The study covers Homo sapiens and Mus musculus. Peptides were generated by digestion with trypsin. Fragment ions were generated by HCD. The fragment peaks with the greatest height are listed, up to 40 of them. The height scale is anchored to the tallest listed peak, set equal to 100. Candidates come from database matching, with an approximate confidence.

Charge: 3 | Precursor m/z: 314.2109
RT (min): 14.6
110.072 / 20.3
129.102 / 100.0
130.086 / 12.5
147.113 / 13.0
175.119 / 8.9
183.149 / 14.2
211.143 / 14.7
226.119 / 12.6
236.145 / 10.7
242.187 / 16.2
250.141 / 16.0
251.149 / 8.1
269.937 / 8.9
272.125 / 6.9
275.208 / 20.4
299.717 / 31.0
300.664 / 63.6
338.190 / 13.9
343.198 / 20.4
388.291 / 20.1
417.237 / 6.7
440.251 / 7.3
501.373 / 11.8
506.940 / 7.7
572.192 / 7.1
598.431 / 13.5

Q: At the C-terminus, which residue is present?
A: K (lysine).

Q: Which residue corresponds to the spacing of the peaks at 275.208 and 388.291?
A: The gap comes to 113.083. The residue that fits is leucine or isoleucine (L/I), residue mass 113.084.

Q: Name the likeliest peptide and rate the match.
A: VKDPLIKK (prob. 99%)

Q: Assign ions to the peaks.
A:
- y1-H2O, 129.102
- y1-NH3, 130.086
- y1, 147.113
- b2-NH3, 211.143
- y2, 275.208
- y5^2+, 299.717
- b3, 343.198
- y3, 388.291
- b4, 440.251
- y4, 501.373
- y5, 598.431

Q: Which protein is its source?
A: Gamma-aminobutyric acid receptor subunit alpha-1 (GABRA1, P14867, Homo sapiens), residues 357 to 364; it is shared, with other genes numbering 1.